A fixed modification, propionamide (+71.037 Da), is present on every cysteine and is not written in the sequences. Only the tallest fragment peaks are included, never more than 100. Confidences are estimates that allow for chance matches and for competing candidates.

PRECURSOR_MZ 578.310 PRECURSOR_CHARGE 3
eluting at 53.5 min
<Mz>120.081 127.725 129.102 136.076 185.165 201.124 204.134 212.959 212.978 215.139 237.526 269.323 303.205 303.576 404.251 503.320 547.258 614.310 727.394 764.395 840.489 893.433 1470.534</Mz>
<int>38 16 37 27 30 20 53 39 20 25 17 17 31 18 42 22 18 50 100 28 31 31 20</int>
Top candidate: KDQIELIENM[Oxidation]VTVGK
Conf.: 99%
Elemental formula: C74H129N19O26S | Theoretical neutral mass: 1731.9077 Da | Cleavages seen: 8 of 14 | Precursor neutral mass: 1731.908 Da
What each peak is: 129.102 is y1-H2O | 201.124 is internal VT | 204.134 is y2 | 303.205 is y3 | 404.251 is y4 | 503.320 is y5 | 614.310 is b5 | 727.394 is b6 | 764.395 is y7 | 840.489 is b7 | 893.433 is y8

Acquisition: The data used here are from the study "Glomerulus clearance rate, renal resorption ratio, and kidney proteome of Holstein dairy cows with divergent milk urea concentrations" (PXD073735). The sample was prepared from Bos taurus. Conditions of this sample: strain: German Holstein; material: kidney cortex and medulla; medium: total mixed ration, 15% crude protein. The protein sample was treated with trypsin for digestion. The peptides were measured on Q Exactive HF.